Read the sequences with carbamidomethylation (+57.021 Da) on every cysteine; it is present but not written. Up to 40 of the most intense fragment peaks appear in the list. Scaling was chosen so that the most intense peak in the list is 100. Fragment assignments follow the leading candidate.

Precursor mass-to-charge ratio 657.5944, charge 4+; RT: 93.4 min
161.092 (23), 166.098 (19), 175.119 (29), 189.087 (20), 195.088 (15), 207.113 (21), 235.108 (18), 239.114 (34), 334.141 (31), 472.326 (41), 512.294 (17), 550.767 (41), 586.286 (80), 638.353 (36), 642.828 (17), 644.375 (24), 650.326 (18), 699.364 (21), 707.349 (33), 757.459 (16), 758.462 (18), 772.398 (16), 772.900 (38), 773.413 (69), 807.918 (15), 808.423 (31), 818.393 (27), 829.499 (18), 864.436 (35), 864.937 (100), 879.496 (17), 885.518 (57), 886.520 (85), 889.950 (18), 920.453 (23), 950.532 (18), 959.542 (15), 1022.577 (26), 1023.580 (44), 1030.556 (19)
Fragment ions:
773.413,y7
1030.556,y10
239.114,b2
818.393,b7
550.767,b10^2+
586.286,b11^2+
642.828,b12^2+
707.349,b13^2+
699.364,y6-NH3
Putative peptide: THIHTNNPGQALEIAGSLGDLNNIK, probability 90%
Modified residues: none
Formula: C112H183N35O38
Mass error: +0.8 ppm
Backbone bonds with an ion: 8 of 24
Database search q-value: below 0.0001
Protein: DAK2 domain fusion protein YloV (degV, D5REZ9)
Species: Fusobacterium nucleatum
Order taken from the database: T1-H2, I3-N7, P8-Q10, I14-A15, G16-L18, G19-K25

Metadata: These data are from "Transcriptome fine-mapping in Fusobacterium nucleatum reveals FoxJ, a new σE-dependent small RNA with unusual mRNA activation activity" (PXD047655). Source organism: Fusobacterium nucleatum subsp. nucleatum ATCC 23726. Recorded for this sample: strain: ATCC 23726; material: cells; genome: NZ_CP028109.1. Protease for the digest: trypsin. The instrument in this experiment was Orbitrap Fusion; ions were fragmented by HCD.